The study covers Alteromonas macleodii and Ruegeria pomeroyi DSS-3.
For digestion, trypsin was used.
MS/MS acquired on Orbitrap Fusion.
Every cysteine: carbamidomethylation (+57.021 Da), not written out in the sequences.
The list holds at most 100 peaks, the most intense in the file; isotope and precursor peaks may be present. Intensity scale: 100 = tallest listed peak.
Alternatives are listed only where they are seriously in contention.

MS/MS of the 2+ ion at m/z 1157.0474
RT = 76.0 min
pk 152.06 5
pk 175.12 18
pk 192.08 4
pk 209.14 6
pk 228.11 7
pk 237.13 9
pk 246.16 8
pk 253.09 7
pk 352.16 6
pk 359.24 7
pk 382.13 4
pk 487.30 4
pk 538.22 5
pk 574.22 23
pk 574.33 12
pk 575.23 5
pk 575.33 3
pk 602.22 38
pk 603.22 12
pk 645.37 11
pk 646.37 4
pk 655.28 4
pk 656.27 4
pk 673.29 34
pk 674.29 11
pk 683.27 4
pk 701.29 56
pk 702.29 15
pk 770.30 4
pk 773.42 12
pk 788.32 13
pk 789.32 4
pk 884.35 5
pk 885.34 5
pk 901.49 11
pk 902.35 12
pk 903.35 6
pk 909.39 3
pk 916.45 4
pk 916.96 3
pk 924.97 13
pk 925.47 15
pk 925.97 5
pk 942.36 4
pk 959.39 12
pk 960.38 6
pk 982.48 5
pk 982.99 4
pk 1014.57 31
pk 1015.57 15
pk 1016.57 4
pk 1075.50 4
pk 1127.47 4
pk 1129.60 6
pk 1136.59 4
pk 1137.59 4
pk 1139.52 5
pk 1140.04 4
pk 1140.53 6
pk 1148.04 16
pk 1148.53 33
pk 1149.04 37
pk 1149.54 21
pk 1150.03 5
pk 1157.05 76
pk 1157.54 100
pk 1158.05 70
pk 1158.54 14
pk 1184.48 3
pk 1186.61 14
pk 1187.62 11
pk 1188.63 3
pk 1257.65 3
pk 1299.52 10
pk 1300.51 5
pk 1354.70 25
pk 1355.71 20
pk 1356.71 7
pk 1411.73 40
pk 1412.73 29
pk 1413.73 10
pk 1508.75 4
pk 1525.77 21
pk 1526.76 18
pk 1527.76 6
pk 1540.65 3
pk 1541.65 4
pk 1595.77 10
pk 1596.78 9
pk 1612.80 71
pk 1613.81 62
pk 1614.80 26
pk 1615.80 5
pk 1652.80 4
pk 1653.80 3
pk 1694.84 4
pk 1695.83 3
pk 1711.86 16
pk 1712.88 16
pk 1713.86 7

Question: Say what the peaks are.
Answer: 175.12 [y1 +R] | 246.16 [y2 +A] | 359.24 [y3 +L] | 487.30 [y4 +Q] | 574.33 [y5 +S] | 645.37 [y6 +A] | 773.42 [y7 +Q] | 901.49 [y8 +Q] | 1014.57 [y9 +I] | 1129.60 [y10 +D] | 1186.61 [y11 +G] | 1257.65 [y12 +A] | 1354.70 [y13 +P] | 1411.73 [y14 +G] | 1525.77 [y15 +N] | 1612.80 [y16 +S] | 1711.86 [y17 +V] | 924.97 [y18^2+ +H] | 982.48 [y19^2+ +D] | 1075.50 [y21^2+ +GE] | 602.22 [b5] | 701.29 [b6 +V] | 788.32 [b7 +S] | 959.39 [b9 +NG] | 1127.47 [b11 +PA] | 1184.48 [b12 +G] | 1299.52 [b13 +D] | 1540.65 [b15 +IQ] | 1508.75 [y15-NH3] | 1595.77 [y16-NH3] | 1694.84 [y17-NH3] | 916.45 [y18-NH3^2+] | 683.27 [b6-H2O] | 770.30 [b7-H2O] | 884.35 [b8-H2O] | 885.34 [b8-NH3] | 942.36 [b9-NH3] | 574.22 [a5] | 673.29 [a6] | 1148.04 [precursor-H2O^2+] | 1148.53 [precursor-NH3^2+] | 1157.05 [precursor^2+] | 209.14 [int(HV-CO)] | 237.13 [int(HV)] | 253.09 [int(DH)] | 352.16 [int(DHV)] | 382.13 [int(EDH)] | 575.23 [a5 isotope] | 575.33 [y5 isotope] | 603.22 [b5 isotope] | 646.37 [y6 isotope] | 674.29 [a6 isotope] | 702.29 [b6 isotope] | 789.32 [b7 isotope] | 916.96 [y18-NH3^2+ isotope] | 925.47 [y18^2+ isotope] | 925.97 [y18^2+ 2nd isotope] | 960.38 [b9 isotope] | 982.99 [y19^2+ isotope] | 1015.57 [y9 isotope] | 1016.57 [y9 2nd isotope] | 1149.04 [precursor-NH3^2+ isotope] | 1149.54 [precursor-NH3^2+ 2nd isotope] | 1150.03 [precursor-NH3^2+ 3rd isotope] | 1157.54 [precursor^2+ isotope] | 1158.05 [precursor^2+ 2nd isotope] | 1158.54 [precursor^2+ 3rd isotope] | 1187.62 [y11 isotope] | 1188.63 [y11 2nd isotope] | 1300.51 [b13 isotope] | 1355.71 [y13 isotope] | 1356.71 [y13 2nd isotope] | 1412.73 [y14 isotope] | 1413.73 [y14 2nd isotope] | 1526.76 [y15 isotope] | 1527.76 [y15 2nd isotope] | 1541.65 [b15 isotope] | 1596.78 [y16-NH3 isotope] | 1613.81 [y16 isotope] | 1614.80 [y16 2nd isotope] | 1615.80 [y16 3rd isotope] | 1695.83 [y17-NH3 isotope] | 1712.88 [y17 isotope]

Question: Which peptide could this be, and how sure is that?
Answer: YGEDHVSNGPAGDIQQASQLAR, probability 99%

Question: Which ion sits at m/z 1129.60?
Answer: It is y10 at m/z 1129.60: the last 10 residues (DIQQASQLAR), charge 1+.

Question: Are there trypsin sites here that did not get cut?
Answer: No site was missed.

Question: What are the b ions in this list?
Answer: b5, b6, b7, b9, b11, b12, b13 and b15.

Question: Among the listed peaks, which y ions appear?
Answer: y1, y2, y3, y4, y5, y6, y7, y8, y9, y10, y11, y12, y13, y14, y15, y16, y17, y18, y19 and y21.